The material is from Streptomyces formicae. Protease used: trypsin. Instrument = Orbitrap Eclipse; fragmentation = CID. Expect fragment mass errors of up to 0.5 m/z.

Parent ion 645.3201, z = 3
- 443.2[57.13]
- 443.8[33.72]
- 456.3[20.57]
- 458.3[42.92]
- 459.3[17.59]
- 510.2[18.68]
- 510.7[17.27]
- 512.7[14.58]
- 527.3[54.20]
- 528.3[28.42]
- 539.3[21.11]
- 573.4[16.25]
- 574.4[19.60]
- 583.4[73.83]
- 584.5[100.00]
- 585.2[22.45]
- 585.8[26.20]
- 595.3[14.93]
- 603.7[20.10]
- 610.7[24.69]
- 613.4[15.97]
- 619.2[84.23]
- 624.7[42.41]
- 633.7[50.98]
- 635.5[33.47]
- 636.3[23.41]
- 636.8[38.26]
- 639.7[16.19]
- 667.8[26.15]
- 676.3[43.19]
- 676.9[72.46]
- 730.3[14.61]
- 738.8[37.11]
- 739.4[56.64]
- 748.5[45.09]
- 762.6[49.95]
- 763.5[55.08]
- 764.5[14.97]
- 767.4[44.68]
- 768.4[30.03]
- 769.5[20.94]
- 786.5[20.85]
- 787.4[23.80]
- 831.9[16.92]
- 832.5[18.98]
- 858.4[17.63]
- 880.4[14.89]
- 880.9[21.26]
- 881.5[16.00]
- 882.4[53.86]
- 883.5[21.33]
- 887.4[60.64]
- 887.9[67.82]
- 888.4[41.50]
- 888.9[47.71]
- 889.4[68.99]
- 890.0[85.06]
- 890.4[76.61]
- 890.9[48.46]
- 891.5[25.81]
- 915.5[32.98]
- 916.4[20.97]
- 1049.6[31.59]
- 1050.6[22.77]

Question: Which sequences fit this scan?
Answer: (tmtpro)-YDFGAGHDGHDLLGR (high, 99%)

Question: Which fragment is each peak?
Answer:
m/z 458.3: y4
m/z 459.3: y4 iso1
m/z 510.2: y9++
m/z 539.3: y10++
m/z 573.4: y5
m/z 574.4: y11++
m/z 583.4: b2
m/z 584.5: b8++
m/z 639.7: precursor-H2O+++
m/z 676.3: y13++
m/z 730.3: b3
m/z 738.8: b11++
m/z 767.4: y7
m/z 786.5: b12-H2O++
m/z 787.4: b4
m/z 858.4: b5
m/z 880.9: b14++
m/z 882.4: y8
m/z 883.5: y8 iso1
m/z 915.5: b6
m/z 916.4: b6 iso1

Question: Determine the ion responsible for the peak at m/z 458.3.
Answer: Ion y4 is the peak at m/z 458.3: the last 4 residues (LLGR), charge 1+.

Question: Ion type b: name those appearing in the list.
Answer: b2, b3, b4, b5, b6, b8, b11 and b14.